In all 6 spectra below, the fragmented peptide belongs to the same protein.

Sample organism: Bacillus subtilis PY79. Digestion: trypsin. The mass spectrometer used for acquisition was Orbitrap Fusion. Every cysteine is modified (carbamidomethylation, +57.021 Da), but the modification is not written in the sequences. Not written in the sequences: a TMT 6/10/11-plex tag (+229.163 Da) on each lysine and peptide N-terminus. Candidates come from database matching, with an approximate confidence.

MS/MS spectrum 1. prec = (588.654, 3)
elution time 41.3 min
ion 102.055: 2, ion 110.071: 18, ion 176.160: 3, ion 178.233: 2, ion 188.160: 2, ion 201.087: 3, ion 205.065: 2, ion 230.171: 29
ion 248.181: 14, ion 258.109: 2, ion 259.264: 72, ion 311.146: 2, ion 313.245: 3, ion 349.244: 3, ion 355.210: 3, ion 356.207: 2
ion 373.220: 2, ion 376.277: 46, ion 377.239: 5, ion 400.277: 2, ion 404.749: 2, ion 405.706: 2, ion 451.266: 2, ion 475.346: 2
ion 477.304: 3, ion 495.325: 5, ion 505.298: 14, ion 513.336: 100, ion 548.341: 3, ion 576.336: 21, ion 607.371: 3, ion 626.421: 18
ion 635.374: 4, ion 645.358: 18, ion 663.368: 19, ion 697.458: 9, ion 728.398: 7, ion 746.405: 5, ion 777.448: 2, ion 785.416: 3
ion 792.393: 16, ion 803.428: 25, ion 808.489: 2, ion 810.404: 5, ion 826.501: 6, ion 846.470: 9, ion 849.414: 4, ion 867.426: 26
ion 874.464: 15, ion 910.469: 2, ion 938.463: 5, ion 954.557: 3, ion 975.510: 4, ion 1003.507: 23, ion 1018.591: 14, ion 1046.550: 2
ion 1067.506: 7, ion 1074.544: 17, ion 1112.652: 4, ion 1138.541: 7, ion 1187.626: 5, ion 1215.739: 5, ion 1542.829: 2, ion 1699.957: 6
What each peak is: y1 at 376.277; y2 at 513.336; y3 at 626.421; y4 at 697.458; y5 at 826.501; y7 at 954.557; b1 at 377.239; b2 at 505.298; b3 at 576.336; b4 at 663.368; b5 at 810.404; b6 at 867.426; b7 at 938.463; b8 at 1067.506; b9 at 1138.541; y2-H2O at 495.325; y5-H2O at 808.489; y5-H2O++ at 404.749; b4-H2O at 645.358; b5-CH4SO at 746.405; b5-H2O at 792.393; b6-CH4SO at 803.428; b6-H2O at 849.414; b7-CH4SO at 874.464; b8-CH4SO at 1003.507; b9-CH4SO at 1074.544; b10-CH4SO at 1187.626; a1 at 349.244; a2 at 477.304; a3 at 548.341; a4 at 635.374; a7 at 910.469; internal AE at 201.087; internal M(ox)G at 205.065; internal GAE at 258.109; imm(E) at 102.055; imm(H) at 110.071; cleaved tag at 230.171
Likeliest peptide: FQASM(ox)GAEAIHK - 0.99

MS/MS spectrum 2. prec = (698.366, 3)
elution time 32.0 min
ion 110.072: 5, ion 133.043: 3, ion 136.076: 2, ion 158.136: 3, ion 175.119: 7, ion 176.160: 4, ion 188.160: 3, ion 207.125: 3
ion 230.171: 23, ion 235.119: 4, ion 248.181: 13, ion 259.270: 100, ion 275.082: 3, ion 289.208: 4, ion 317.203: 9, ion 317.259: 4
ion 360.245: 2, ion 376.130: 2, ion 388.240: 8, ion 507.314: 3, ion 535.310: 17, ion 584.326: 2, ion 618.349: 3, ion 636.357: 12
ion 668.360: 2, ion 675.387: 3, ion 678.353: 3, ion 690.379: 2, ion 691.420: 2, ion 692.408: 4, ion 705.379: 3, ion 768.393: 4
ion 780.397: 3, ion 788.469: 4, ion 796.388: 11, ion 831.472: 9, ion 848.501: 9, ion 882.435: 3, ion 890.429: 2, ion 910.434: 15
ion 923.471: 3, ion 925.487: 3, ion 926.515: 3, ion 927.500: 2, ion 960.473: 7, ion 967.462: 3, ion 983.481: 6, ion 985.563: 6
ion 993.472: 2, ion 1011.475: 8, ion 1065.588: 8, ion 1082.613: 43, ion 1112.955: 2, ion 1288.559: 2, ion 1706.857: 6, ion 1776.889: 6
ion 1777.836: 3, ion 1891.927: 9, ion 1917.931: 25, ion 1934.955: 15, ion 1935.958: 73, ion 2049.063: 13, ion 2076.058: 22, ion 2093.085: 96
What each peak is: y1 at 175.119; y3 at 692.408; y5 at 848.501; y6 at 985.563; y7 at 1082.613; y13 at 1776.889; b1 at 317.203; b2 at 388.240; b3 at 535.310; b4 at 636.357; b5 at 796.388; b6 at 910.434; b7 at 1011.475; y3-NH3 at 675.387; y5-NH3 at 831.472; y7-NH3 at 1065.588; b4-H2O at 618.349; b7-H2O at 993.472; a1 at 289.208; a2 at 360.245; a3 at 507.314; a5 at 768.393; a6 at 882.435; a7 at 983.481; parent at 2093.085; internal TCN at 376.130; imm(H) at 110.072; imm(C(cam)) at 133.043; cleaved tag at 230.171
Likeliest peptide: SAFTCNTPHGVCKR - 0.99

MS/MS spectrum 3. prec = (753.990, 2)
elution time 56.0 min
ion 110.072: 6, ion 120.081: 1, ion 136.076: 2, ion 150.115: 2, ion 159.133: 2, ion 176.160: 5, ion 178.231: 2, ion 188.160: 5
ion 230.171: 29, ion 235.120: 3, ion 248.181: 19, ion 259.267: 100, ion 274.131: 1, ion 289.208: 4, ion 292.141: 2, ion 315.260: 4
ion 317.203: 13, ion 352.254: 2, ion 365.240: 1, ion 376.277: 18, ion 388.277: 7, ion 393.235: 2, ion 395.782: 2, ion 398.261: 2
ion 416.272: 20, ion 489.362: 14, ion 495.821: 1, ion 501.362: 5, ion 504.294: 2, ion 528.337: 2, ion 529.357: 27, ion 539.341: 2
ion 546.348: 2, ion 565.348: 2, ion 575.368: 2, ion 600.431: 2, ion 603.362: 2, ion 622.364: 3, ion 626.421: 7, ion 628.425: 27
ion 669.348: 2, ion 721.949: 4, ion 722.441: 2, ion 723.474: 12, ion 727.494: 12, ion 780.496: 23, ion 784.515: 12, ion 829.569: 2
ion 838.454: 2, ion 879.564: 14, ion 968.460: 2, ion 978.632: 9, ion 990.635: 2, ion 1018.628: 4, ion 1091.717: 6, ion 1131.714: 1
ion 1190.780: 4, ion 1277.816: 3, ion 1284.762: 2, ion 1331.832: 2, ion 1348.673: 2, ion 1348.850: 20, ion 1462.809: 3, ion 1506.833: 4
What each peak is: y1 at 376.277; y2 at 489.362; y3 at 626.421; y4 at 723.474; y5 at 780.496; y6 at 879.564; y7 at 978.632; y8 at 1091.717; y9 at 1190.780; b1 at 317.203; b2 at 416.272; b3 at 529.357; b4 at 628.425; b5 at 727.494; b6 at 784.515; b8 at 1018.628; b9 at 1131.714; b2-H2O at 398.261; a1 at 289.208; a2 at 388.277; a3 at 501.362; a4 at 600.431; a8 at 990.635; internal PH at 235.120; internal GPH at 292.141; imm(H) at 110.072; cleaved tag at 230.171
Likeliest peptide: SVIVVGPHLK - 0.99

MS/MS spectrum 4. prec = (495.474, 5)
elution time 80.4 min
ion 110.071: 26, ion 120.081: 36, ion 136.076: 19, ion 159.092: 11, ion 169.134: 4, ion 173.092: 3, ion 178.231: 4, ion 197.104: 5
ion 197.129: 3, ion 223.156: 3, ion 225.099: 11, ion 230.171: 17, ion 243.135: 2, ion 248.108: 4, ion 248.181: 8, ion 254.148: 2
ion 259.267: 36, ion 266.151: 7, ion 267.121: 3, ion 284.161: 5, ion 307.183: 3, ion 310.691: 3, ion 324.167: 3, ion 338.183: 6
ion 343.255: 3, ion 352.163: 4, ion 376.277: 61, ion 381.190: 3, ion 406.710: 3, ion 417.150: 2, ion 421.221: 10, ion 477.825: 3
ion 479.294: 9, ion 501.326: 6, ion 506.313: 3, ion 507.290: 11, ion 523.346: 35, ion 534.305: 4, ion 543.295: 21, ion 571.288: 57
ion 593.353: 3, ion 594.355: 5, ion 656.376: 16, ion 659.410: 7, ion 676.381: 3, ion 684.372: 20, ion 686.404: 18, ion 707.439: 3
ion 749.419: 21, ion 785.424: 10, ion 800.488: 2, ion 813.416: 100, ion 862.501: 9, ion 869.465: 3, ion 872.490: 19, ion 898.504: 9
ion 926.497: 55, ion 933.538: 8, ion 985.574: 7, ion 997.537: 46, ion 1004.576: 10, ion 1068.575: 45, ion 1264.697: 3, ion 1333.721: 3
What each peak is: y1 at 376.277; y2 at 523.346; y3 at 686.404; y4 at 872.490; y5 at 985.574; b3 at 571.288; b4 at 684.372; b5 at 813.416; b6 at 926.497; b7 at 997.537; b8 at 1068.575; b10 at 1264.697; b3-CH4SO at 507.290; b5-CH4SO at 749.419; b6-CH4SO at 862.501; b7-CH4SO at 933.538; b8-CH4SO at 1004.576; b11-H2O at 1333.721; a3 at 543.295; a4 at 656.376; a5 at 785.424; a6 at 898.504; internal PV-CO at 169.134; internal SH-CO at 197.104; internal PV at 197.129; internal SH at 225.099; internal IE at 243.135; internal PVS-H2O at 266.151; internal PVS at 284.161; internal VSH at 324.167; internal SHI at 338.183; internal PVSH at 421.221; internal PVSHI at 534.305; imm(H) at 110.071; imm(F) at 120.081; imm(Y) at 136.076; imm(W) at 159.092; cleaved tag at 230.171
Likeliest peptide: M(ox)GHIELAAPVSHIWYFK - 0.99

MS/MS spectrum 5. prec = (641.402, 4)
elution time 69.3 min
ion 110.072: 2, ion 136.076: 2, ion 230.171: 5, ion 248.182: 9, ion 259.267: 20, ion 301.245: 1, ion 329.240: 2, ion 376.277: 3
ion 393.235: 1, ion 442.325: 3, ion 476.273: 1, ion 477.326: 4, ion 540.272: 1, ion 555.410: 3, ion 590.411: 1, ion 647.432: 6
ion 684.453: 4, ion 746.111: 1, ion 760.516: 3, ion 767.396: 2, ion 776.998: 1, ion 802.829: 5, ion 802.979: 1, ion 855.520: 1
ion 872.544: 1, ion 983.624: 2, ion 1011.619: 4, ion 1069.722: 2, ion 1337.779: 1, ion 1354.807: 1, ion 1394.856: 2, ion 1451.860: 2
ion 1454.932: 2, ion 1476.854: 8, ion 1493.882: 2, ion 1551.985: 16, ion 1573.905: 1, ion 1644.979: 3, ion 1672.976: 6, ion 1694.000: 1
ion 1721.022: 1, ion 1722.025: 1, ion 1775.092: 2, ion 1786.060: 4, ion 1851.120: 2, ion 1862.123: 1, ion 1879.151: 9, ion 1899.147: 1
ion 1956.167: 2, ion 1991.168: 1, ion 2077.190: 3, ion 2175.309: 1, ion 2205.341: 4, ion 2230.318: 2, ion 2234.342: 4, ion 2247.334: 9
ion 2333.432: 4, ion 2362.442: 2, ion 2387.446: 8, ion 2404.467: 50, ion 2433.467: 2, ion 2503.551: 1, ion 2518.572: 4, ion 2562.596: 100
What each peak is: y1 at 376.277; y2 at 477.326; y3 at 590.411; y4 at 647.432; y5 at 760.516; y8 at 1069.722; y12 at 1454.932; y13 at 1551.985; y16 at 1879.151; b1 at 329.240; b2 at 442.325; b3 at 555.410; b4 at 684.453; b6 at 855.520; b7 at 1011.619; b11 at 1337.779; b12 at 1493.882; y16-NH3 at 1862.123; y17-NH3 at 1991.168; b12-NH3 at 1476.854; b13-NH3 at 1573.905; b14-NH3 at 1672.976; b15-NH3 at 1786.060; b16-NH3 at 1899.147; b17-NH3 at 1956.167; a1 at 301.245; a7 at 983.624; parent at 2562.596; cleaved tag at 230.171
Likeliest peptide: VLLEGNRPATGRPVLLGITK - 0.99

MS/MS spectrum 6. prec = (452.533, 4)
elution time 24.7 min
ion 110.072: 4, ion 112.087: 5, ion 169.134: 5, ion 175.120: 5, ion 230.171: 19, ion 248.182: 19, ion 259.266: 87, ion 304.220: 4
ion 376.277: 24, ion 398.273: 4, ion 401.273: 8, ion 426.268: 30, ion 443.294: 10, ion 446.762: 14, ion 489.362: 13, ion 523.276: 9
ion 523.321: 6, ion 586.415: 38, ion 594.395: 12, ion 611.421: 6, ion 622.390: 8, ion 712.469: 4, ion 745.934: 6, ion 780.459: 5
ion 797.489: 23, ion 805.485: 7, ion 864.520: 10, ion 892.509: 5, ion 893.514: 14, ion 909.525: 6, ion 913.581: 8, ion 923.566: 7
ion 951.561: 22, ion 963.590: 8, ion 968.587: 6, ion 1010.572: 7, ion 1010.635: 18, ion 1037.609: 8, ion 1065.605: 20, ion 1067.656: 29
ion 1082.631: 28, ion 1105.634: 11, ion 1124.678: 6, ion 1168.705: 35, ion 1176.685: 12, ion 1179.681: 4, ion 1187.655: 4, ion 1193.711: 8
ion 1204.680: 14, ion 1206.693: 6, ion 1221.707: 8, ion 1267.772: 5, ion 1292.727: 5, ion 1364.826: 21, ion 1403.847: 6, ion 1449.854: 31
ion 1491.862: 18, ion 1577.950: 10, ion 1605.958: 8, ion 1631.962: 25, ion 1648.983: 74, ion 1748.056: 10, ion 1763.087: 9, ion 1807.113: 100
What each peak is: y1 at 376.277; y2 at 489.362; y3 at 586.415; y6 at 913.581; y7 at 1010.635; y8 at 1067.656; y9 at 1168.705; y10 at 1267.772; y11 at 1364.826; b2 at 443.294; b6 at 797.489; b8 at 951.561; b9 at 1065.605; b10 at 1221.707; b2-NH3 at 426.268; b3-NH3 at 523.321; b4-NH3 at 622.390; b6-NH3 at 780.459; b10-NH3 at 1204.680; a8 at 923.566; a9 at 1037.609; a10 at 1193.711; parent at 1807.113; imm(R-NH3) at 112.087; cleaved tag at 230.171
Likeliest peptide: GRPVTGPGNRPLK - 0.99

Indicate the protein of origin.
DNA-directed RNA polymerase subunit beta' (rpoC, P37871).

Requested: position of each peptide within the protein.
MGHIELAAPVSHIWYFK (92-108), FQASMGAEAIHK (166-177), GRPVTGPGNRPLK (302-314), SVIVVGPHLK (342-351), SAFTCNTPHGVCKR (888-901), VLLEGNRPATGRPVLLGITK (1106-1125).

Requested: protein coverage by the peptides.
86 of the 1199 residues, or 7%.